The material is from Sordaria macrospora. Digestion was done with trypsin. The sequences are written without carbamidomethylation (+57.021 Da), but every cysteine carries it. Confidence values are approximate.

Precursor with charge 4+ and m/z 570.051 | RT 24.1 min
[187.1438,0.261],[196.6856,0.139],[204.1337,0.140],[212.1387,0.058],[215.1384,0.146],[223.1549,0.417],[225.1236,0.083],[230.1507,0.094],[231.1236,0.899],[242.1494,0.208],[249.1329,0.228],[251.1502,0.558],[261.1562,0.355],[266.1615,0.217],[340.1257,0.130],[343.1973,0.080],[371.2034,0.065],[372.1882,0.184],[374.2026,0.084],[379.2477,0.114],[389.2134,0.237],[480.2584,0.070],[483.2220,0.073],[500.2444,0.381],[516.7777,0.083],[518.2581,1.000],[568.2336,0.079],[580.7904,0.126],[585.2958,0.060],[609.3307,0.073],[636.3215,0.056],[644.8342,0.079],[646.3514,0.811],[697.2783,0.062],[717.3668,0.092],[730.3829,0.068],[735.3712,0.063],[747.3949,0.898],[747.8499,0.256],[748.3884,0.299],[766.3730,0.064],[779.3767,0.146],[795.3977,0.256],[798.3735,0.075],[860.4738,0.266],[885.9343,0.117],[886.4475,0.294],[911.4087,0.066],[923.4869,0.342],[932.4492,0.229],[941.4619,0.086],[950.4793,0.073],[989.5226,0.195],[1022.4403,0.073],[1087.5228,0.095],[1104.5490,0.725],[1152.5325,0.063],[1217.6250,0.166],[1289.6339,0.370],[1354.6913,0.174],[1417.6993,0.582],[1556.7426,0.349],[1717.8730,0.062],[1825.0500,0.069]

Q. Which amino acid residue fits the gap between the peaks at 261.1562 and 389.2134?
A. A difference of 128.0572 is observed; it matches glutamine (Q), residue mass 128.0586.

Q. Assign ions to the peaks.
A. [(204.1337, "y2"), (261.1562, "y3"), (389.2134, "y4"), (518.2581, "y5"), (646.3514, "y6"), (747.3949, "y7"), (374.2026, "y7^2"), (860.4738, "y8"), (989.5226, "y9"), (1104.5490, "y10"), (1217.6250, "y11"), (609.3307, "y11^2"), (1354.6913, "y12"), (735.3712, "y13^2"), (1556.7426, "y14"), (885.9343, "y16^2"), (266.1615, "b2"), (379.2477, "b3"), (923.4869, "b8"), (644.8342, "b11^2"), (1417.6993, "b12"), (371.2034, "y4-H2O"), (372.1882, "y4-NH3"), (500.2444, "y5-H2O"), (730.3829, "y7-NH3"), (1087.5228, "y10-NH3"), (941.4619, "y17-NH3^2"), (249.1329, "b2-NH3"), (636.3215, "b11-NH3^2"), (187.1438, "internal TL-CO"), (212.1387, "internal TK-H2O"), (215.1384, "internal TL"), (223.1549, "internal HL-CO"), (230.1507, "internal TK"), (242.1494, "internal LQ"), (251.1502, "internal HL"), (340.1257, "internal SDH"), (343.1973, "internal LQT"), (480.2584, "internal HLQT")]

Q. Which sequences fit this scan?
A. {"KHLQTLSDHIDEITKEQGGK": 0.99}

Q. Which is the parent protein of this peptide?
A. ATPase inhibitor, mitochondrial (SMACR_00626, A0A8S8ZYI3), residues 74 to 93.

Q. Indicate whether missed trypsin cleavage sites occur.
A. 2 in total, after K1 and K15.

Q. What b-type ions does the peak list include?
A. b2, b3, b8, b11 and b12.